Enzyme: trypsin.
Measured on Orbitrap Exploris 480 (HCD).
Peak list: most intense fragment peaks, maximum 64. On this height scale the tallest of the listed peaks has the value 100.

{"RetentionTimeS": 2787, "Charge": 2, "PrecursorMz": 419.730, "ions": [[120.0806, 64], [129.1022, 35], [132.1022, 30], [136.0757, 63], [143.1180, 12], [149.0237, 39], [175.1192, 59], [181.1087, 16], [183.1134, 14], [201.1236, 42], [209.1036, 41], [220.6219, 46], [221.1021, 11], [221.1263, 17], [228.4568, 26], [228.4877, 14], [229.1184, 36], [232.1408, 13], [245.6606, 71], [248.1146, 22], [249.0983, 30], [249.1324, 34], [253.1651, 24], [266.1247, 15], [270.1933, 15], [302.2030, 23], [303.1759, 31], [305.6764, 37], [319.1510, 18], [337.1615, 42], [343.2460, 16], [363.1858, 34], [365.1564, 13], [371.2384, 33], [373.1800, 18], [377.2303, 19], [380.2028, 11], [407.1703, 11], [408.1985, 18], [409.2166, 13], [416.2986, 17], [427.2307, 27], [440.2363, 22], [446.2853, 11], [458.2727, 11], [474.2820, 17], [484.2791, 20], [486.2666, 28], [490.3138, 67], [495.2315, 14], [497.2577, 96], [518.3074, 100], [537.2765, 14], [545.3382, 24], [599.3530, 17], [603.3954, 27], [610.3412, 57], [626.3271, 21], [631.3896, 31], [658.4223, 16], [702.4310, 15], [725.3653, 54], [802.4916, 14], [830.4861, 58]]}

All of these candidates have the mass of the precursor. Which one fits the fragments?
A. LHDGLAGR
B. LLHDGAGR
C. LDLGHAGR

C

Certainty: 0.99
Peak labels: 497.2577 y5, 175.1192 y1, 610.3412 y6, 725.3653 y7, 220.6219 y4(2+), 201.1236 a2, 305.6764 y6(2+), 229.1184 b2, 249.1324 y5(2+), 363.1858 y7(2+), 303.1759 y3, 440.2363 y4, 221.1263 y4(2+) 13C, 266.1247 internal-GHA, 232.1408 y2